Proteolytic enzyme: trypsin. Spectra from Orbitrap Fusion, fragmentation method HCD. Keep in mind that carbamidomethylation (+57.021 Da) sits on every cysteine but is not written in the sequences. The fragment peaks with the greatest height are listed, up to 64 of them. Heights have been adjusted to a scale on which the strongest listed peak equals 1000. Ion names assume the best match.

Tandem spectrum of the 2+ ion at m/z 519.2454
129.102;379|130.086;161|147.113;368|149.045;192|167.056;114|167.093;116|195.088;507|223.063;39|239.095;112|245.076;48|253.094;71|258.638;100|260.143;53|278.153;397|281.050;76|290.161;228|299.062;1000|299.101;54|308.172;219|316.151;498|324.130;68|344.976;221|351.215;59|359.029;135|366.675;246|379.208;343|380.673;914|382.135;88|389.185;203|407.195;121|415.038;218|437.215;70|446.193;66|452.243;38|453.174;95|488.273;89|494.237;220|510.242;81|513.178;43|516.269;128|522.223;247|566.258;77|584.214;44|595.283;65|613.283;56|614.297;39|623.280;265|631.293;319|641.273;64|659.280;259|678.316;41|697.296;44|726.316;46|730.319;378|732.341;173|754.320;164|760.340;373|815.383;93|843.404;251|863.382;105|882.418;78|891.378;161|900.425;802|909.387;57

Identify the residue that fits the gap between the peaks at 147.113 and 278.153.
That is a gap of 131.040, so it matches methionine (M) (residue mass 131.040).

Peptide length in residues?
Residue count: 9.

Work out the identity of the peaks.
  147.113 y1 +K
  278.153 y2 +M
  407.195 y3 +E
  522.223 y4 +D
  659.280 y5 +H
  730.319 y6 +A
  843.404 y7 +L
  900.425 y8 +G
  195.088 b2 +HG
  308.172 b3 +L
  379.208 b4 +A
  516.269 b5 +H
  258.638 b5++
  631.293 b6 +D
  316.151 b6++
  760.340 b7 +E
  380.673 b7++
  891.378 b8 +M
  446.193 b8++
  129.102 y1-H2O
  130.086 y1-NH3
  260.143 y2-H2O
  389.185 y3-H2O
  641.273 y5-H2O
  882.418 y8-H2O
  290.161 b3-H2O
  613.283 b6-H2O
  167.093 a2
  351.215 a4
  488.273 a5
  732.341 a7
  863.382 a8
  510.242 precursor-H2O++
  245.076 internal DE
  253.094 internal HD
  324.130 internal AHD
  382.135 internal HDE
  437.215 internal LAHD
  453.174 internal AHDE
  513.178 internal HDEM

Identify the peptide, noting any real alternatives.
HGLAHDEMK 99%